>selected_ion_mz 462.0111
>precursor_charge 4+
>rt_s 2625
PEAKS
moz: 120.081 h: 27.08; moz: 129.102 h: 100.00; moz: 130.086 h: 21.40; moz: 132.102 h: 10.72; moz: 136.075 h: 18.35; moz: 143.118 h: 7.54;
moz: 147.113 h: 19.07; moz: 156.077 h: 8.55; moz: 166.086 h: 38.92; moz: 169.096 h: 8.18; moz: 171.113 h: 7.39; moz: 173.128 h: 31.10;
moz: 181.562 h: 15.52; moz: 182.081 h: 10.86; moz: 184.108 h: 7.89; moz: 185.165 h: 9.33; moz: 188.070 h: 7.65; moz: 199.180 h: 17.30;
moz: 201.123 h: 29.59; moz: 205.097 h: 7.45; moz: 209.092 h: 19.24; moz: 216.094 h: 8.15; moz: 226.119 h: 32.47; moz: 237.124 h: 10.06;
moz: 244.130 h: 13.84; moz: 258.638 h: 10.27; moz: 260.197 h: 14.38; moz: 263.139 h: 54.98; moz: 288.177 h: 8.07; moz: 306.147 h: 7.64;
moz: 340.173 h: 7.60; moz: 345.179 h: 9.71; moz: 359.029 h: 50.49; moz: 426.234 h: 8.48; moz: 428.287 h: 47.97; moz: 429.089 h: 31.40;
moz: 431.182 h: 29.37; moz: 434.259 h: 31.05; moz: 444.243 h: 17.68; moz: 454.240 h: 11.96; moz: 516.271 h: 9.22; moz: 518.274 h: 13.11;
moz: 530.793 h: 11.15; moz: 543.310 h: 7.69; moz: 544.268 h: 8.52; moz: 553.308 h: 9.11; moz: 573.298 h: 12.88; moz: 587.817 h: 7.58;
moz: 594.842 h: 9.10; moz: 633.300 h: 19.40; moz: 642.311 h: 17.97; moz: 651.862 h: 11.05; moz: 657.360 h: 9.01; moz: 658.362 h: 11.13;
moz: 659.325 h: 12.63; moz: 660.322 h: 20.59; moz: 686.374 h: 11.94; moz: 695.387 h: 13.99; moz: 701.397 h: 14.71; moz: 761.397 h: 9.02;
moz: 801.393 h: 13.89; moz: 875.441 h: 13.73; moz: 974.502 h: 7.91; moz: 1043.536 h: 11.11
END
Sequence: DKTVVNKDVFRDPALK
Posterior probability: 0.99
Monoisotopic mass: 1844.0156 Da; Precursor error: -0.2 ppm; Explained intensity: 35%; Bond coverage: 10 of 15; Protein: Large ribosomal subunit protein eL27 (RPL27, P61353); Position in protein: 92-107; Measured neutral mass: 1844.015 Da; Order taken from the database: D1-K2, D8-R11, P13-A14
Interpreted peaks: [(120.081, "imm. F"), (129.102, "y1-H2O"), (130.086, "y1-NH3"), (147.113, "y1"), (226.119, "b2-H2O"), (244.130, "b2"), (260.197, "y2"), (345.179, "b3"), (426.234, "b4-H2O"), (428.287, "y4"), (444.243, "b4"), (518.274, "DVFR internal"), (530.793, "y9++"), (543.310, "b5"), (594.842, "y10++"), (651.862, "b11++"), (657.360, "b6"), (701.397, "y12++")]

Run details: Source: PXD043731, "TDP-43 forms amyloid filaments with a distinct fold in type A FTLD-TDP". Sample organism: Homo sapiens. The proteins had been digested by chymotrypsin. The spectra come from Orbitrap Eclipse, and fragmentation was by HCD.